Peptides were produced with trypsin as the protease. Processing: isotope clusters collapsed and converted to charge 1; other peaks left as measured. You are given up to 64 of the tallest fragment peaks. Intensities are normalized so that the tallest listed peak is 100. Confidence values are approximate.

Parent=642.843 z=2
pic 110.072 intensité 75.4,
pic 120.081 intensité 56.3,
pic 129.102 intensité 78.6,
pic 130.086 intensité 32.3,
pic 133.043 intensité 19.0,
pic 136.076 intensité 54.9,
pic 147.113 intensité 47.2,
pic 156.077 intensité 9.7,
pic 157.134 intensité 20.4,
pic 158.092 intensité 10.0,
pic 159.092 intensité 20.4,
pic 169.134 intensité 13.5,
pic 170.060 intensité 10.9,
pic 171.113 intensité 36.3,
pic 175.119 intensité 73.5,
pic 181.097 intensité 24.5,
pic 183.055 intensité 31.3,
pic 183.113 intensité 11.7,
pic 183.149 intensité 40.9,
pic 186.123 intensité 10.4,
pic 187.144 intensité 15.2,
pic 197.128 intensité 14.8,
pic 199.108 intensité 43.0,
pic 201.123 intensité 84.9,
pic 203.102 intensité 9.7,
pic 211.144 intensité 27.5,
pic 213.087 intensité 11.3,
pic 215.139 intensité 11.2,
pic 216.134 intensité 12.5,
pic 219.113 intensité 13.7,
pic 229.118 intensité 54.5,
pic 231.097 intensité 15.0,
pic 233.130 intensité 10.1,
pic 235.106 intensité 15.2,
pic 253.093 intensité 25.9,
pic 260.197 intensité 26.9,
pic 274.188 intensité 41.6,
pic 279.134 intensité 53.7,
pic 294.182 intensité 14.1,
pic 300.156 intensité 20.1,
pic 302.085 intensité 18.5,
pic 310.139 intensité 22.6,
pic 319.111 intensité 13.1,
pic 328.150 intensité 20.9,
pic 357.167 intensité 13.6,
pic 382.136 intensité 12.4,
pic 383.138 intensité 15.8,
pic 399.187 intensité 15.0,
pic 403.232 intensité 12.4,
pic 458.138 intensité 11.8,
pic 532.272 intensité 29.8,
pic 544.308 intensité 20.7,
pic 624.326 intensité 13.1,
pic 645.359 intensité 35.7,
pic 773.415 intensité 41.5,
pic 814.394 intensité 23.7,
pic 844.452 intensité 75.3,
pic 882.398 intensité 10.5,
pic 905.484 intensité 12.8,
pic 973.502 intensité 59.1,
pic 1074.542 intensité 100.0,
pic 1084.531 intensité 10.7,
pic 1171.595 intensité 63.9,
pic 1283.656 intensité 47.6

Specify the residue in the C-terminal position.
Arginine, i.e. R.

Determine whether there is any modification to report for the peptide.
No, none.

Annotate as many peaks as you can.
175.119 is y1 | 274.188 is y2 | 403.232 is y3 | 532.272 is y4 | 645.359 is y5 | 773.415 is y6 | 844.452 is y7 | 973.502 is y8 | 1074.542 is y9 | 1171.595 is y10 | 211.144 is b2 | 158.092 is y1-NH3 | 294.182 is b3-H2O | 183.149 is a2 | 310.139 is internal-PTE-H2O | 328.150 is internal-PTE | 399.187 is internal-PTEA

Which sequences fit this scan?
LPTEAQIEEVR [secure]

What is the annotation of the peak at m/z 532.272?
m/z 532.272 is identified as y4, representing the last 4 residues (EEVR), charge 1+.

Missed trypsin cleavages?
Zero missed sites.